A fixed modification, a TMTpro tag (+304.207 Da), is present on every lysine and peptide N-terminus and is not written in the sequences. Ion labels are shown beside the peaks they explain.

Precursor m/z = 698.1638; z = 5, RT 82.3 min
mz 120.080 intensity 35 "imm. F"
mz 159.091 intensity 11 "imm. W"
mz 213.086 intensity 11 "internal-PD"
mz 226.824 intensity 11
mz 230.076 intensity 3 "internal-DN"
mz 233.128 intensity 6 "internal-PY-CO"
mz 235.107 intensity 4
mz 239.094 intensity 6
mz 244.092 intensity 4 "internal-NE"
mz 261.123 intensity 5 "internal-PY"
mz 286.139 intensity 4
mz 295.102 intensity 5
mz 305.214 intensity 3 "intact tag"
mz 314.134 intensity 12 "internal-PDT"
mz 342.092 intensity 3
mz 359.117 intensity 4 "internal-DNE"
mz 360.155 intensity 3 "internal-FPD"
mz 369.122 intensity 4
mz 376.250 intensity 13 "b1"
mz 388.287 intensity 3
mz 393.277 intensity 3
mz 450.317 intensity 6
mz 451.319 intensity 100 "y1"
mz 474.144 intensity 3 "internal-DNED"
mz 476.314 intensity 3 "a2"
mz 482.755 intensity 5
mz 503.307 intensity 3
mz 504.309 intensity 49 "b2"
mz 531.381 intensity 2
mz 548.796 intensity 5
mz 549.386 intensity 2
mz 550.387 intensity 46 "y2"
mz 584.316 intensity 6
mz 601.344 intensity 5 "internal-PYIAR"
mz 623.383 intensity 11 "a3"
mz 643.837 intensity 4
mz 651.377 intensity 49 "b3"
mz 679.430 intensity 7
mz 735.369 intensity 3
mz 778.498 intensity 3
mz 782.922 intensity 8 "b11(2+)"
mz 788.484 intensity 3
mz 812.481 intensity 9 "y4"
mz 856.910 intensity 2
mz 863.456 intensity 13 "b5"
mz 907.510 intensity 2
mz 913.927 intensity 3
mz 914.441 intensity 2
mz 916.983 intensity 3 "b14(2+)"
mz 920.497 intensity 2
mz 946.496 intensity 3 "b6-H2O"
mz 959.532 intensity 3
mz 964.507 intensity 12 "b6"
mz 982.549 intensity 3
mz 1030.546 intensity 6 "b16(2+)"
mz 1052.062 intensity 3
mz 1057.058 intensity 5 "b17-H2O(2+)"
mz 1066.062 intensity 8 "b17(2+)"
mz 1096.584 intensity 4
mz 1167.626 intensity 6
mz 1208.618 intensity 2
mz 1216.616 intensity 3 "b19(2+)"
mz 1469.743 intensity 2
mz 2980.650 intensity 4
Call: AQFPDTPYIARPGNINAWDNEDFVK (prob. 0.99)
Matched intensity: 78% | Measured neutral mass: 3485.783 Da | Stretches of unproven order: P4-D5, P7-R11, P12-N14, I15-N16, W18-D19, N20-E21, D22-F23

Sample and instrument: Proteins were cut into peptides with trypsin. Analysis was carried out on Orbitrap Fusion Lumos.